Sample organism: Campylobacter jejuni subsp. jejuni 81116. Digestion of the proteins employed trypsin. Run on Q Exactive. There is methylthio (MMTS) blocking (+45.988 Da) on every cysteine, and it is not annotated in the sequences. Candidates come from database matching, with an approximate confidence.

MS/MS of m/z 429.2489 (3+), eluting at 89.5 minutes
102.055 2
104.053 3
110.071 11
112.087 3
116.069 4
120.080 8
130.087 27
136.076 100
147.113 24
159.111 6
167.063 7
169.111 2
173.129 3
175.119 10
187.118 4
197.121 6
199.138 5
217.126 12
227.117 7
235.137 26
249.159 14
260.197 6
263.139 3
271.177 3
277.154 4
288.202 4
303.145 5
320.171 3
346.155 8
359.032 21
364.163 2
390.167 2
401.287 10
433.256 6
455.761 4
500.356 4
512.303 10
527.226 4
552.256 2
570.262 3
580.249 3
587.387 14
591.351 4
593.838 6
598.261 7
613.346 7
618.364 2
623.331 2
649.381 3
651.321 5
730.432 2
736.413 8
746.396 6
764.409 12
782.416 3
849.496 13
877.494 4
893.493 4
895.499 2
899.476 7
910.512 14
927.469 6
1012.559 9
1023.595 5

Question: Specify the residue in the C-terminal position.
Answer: Lysine, K.

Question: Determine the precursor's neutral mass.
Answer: A neutral mass of 1284.725 Da follows from (m/z − 1.00728) × 3.

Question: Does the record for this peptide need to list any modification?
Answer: No modification to report.

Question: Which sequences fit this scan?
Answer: VYLYRPFSLK [confident, 99%]

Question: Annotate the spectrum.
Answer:
* 147.113 = y(1)
* 260.197 = y(2)
* 591.351 = y(5)
* 910.512 = y(7)
* 455.761 = y(7) 2+
* 1023.595 = y(8)
* 512.303 = y(8) 2+
* 593.838 = y(9) 2+
* 263.139 = b(2)
* 130.087 = y(1)-NH3
* 893.493 = y(7)-NH3
* 249.159 = int. YL-CO
* 277.154 = int. YL
* 320.171 = int. YR
* 433.256 = int. LYR
* 112.087 = Imm-R-NH3
* 120.080 = Imm-F
* 136.076 = Imm-Y
Probably co-isolated: HPEYAVSVLLR/3 at m/z 428.58, with y(1) 175.119, y(2) 288.202, b(3) 364.163, y(3) 401.287, y(4) 500.356, b(4) 527.226, y(5) 587.387, b(5) 598.261